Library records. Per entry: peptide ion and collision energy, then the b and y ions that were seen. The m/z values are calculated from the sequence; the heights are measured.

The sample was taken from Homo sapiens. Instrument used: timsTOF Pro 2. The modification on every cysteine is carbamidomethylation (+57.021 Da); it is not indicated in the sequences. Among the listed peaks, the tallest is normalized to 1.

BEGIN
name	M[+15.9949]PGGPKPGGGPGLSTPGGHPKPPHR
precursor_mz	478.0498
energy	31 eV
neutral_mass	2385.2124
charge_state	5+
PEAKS
245.095 = 0.104 = b2; 253.645 = 0.101 = y4^2; 302.117 = 0.076 = b3; 312.178 = 0.156 = y2; 317.693 = 0.113 = y5^2; 359.138 = 0.115 = b4
366.219 = 0.043 = y6^2; 369.684 = 0.079 = b8^2; 398.195 = 0.087 = b9^2; 409.231 = 0.111 = y3; 426.705 = 0.238 = b10^2; 434.749 = 0.075 = y7^2
456.191 = 0.084 = b5; 463.259 = 0.106 = y8^2; 475.232 = 0.069 = b11^2; 491.770 = 0.136 = y9^2; 503.742 = 0.302 = b12^2; 506.283 = 1.000 = y4
540.297 = 0.422 = y10^2; 560.284 = 0.074 = b13^2; 584.286 = 0.101 = b6; 590.820 = 0.134 = y11^2; 603.800 = 0.040 = b14^2; 634.336 = 0.104 = y12^2
634.378 = 0.251 = y5; 681.339 = 0.095 = b7; 731.361 = 0.025 = b17^2; 731.431 = 0.545 = y6; 738.360 = 0.059 = b8; 852.403 = 0.053 = b10
853.448 = 0.028 = y18^2; 868.490 = 0.065 = y7; 925.511 = 0.072 = y8; 982.533 = 0.053 = y9; 1006.477 = 0.069 = b12; 1079.586 = 0.052 = y10
1106.558 = 0.061 = b24^2
END

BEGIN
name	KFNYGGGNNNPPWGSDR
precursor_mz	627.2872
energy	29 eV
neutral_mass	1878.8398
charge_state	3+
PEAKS
390.214 = 0.209 = b3; 407.696 = 1.000 = y7^2; 434.199 = 0.232 = y4; 533.739 = 0.794 = b10^2; 610.298 = 0.348 = b5; 667.320 = 0.461 = b6
717.331 = 0.846 = y6; 723.831 = 0.542 = b13^2; 724.341 = 0.568 = b7; 814.384 = 0.658 = y7; 838.384 = 0.258 = b8; 928.427 = 0.464 = y8
952.427 = 0.487 = b9; 1066.470 = 0.267 = b10; 1213.534 = 0.339 = y11
END

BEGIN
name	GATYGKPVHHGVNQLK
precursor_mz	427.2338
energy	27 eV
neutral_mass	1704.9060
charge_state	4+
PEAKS
260.197 = 0.312 = y2; 388.255 = 0.350 = y3; 398.227 = 0.452 = y7^2; 466.757 = 0.846 = y8^2; 502.298 = 0.422 = y4; 516.291 = 0.366 = y9^2
553.281 = 0.408 = b11^2; 564.817 = 1.000 = y10^2; 601.367 = 0.312 = y5; 628.865 = 0.392 = y11^2; 657.375 = 0.667 = y12^2; 658.388 = 0.534 = y6
659.836 = 0.459 = b13^2; 738.907 = 0.336 = y13^2; 795.447 = 0.944 = y7; 911.473 = 0.198 = b9; 932.506 = 0.305 = y8; 1031.574 = 0.284 = y9
1128.627 = 0.117 = y10
END

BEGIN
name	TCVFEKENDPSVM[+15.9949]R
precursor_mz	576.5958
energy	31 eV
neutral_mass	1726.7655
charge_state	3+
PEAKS
262.086 = 0.160 = b2; 303.157 = 0.109 = y5^2; 322.154 = 0.173 = y2; 360.671 = 0.166 = y6^2; 361.154 = 0.224 = b3; 421.223 = 0.073 = y3
504.726 = 0.130 = b8^2; 508.222 = 0.150 = b4; 508.255 = 0.355 = y4; 546.261 = 0.284 = y9^2; 562.240 = 0.101 = b9^2; 605.308 = 1.000 = y5
610.766 = 0.111 = b10^2; 610.782 = 0.184 = y10^2; 637.265 = 0.122 = b5; 684.317 = 0.479 = y11^2; 703.816 = 0.109 = b12^2; 720.334 = 0.108 = y6
733.851 = 0.684 = y12^2; 813.866 = 0.192 = y13^2; 834.377 = 0.188 = y7; 894.403 = 0.118 = b7; 963.420 = 0.068 = y8; 1008.445 = 0.071 = b8
1091.515 = 0.046 = y9; 1123.472 = 0.050 = b9; 1220.525 = 0.069 = b10; 1220.558 = 0.082 = y10
END

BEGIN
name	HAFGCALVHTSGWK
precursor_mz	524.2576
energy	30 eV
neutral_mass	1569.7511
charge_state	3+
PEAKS
333.192 = 0.639 = y2; 358.180 = 1.000 = y6^2; 413.193 = 0.495 = b4; 477.246 = 0.961 = y4; 497.240 = 0.614 = b9^2; 547.764 = 0.042 = b10^2
573.224 = 0.460 = b5; 578.293 = 0.779 = y5; 579.790 = 0.442 = y10^2; 619.790 = 0.537 = b12^2; 644.261 = 0.520 = b6; 681.835 = 0.607 = y12^2
715.352 = 0.625 = y6; 717.353 = 0.368 = y13^2; 757.345 = 0.312 = b7; 814.421 = 0.502 = y7; 856.413 = 0.400 = b8; 927.505 = 0.295 = y8
998.542 = 0.375 = y9
END

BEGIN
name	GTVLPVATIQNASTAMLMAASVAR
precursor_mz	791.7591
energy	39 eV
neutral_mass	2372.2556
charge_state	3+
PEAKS
258.145 = 0.527 = b3; 371.229 = 0.769 = b4; 409.731 = 0.909 = y8^2; 432.257 = 0.419 = y4; 567.350 = 0.677 = b6; 574.331 = 0.914 = y6
638.387 = 0.823 = b7; 705.371 = 0.183 = y7; 739.435 = 0.538 = b8; 818.455 = 0.559 = y8; 949.496 = 0.581 = y9; 1020.533 = 0.365 = y10
1058.566 = 1.000 = y21^2; 1121.581 = 0.629 = y11
END

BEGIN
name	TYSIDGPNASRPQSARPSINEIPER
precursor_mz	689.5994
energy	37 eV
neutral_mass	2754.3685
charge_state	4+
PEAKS
265.118 = 0.520 = b2; 352.150 = 0.700 = b3; 401.214 = 0.500 = y3; 465.234 = 0.710 = b4; 514.298 = 0.505 = y4; 580.261 = 0.460 = b5
637.283 = 0.065 = b6; 748.894 = 0.240 = y13^2; 757.384 = 0.915 = y6; 797.421 = 0.835 = y14^2; 875.471 = 0.310 = y15^2; 1054.553 = 0.310 = y9
1146.078 = 1.000 = y21^2
END